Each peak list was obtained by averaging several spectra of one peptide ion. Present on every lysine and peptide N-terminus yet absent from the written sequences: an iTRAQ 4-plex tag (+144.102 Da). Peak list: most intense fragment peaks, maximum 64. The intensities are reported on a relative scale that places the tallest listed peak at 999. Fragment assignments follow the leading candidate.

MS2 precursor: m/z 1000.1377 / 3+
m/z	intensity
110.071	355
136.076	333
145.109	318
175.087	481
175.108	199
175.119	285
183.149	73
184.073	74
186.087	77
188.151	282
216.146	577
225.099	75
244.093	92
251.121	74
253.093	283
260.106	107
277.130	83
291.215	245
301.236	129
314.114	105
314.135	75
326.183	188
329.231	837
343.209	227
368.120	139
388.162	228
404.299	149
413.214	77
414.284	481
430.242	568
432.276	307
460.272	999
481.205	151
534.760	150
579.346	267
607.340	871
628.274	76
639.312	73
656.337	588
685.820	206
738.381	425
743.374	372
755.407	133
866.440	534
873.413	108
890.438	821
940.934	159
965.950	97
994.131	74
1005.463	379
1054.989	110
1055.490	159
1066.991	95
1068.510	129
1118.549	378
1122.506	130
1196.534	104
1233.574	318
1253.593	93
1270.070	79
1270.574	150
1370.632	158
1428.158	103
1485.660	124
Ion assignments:
175.119	y1
343.209	y3
430.242	y4
656.337	y6
743.374	y7
890.438	y8
1005.463	y9
1118.549	y10
1233.574	y11
1370.632	y12
685.820	y12(2+)
1485.660	y13
873.413	y15(2+)
965.950	y17(2+)
1066.991	y18(2+)
1196.534	y20(2+)
1270.070	y21(2+)
216.146	b1
329.231	b2
460.272	b3
607.340	b4
738.381	b5
866.440	b6
1068.510	b7
1253.593	b9
940.934	b14(2+)
1054.989	b16(2+)
326.183	y3-NH3
413.214	y4-NH3
639.312	y6-NH3
1122.506	y19-NH3(2+)
188.151	a1
301.236	a2
432.276	a3
579.346	a4
994.131	p-H2O(3+)
186.087	internal-GQ
225.099	internal-DH-CO
253.093	internal-DH
260.106	internal-MQ
314.135	internal-SPE
368.120	internal-DHD
388.162	internal-QW[Oxidation]G
481.205	internal-IDHD
110.071	H immonium
145.109	cleaved tag
1055.490	b16(2+) 13C
1270.574	y21(2+) 13C
Top hit: ALMFMQW[Oxidation]GQFIDHDLDFSPESPAR, 99%
Mods: oxidation on W7 | Backbone bonds with an ion: 19 of 23

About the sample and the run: Organism of origin: Plasmodium falciparum. The spectra were recorded with HCD fragmentation.